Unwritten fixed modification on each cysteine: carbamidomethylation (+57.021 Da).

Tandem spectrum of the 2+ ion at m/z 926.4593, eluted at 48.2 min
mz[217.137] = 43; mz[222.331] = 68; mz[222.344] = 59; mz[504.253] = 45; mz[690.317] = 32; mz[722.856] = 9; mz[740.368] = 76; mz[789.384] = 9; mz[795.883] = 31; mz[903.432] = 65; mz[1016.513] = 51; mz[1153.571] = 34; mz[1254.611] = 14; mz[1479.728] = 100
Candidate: MIQPQTHLNVADNSGAR 99%
PTMs: none; Chemical formula: C76H126N26O26S; Calculated monoisotopic mass: 1850.9057 Da; Precursor error: -0.9 ppm; Matched intensity: 80%; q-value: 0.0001; Observed mass: 1850.904 Da
Assigned peaks:
ion	m/z
y5	504.253
y7 +AD	690.317
y8 +V	789.384
y9 +N	903.432
y10 +L	1016.513
y11 +H	1153.571
y12 +T	1254.611
y14 +PQ	1479.728
y14(2+)	740.368
y15-NH3(2+)	795.883
b13-H2O(2+)	722.856
a2	217.137

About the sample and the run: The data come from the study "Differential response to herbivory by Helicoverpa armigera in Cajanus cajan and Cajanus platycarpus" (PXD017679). The analysed material came from Cajanus cajan. Leaf proteomes of pod borer susceptible Cajanus cajan and resistant wild relative Cajanus platycarpus are compared after Helicoverpa armigera herbivory. The design likely includes control and herbivore-fed leaves at time points such as 96 h. Conditions of this sample: material: leaf. enzyme=trypsin. Data acquired on Q Exactive HF.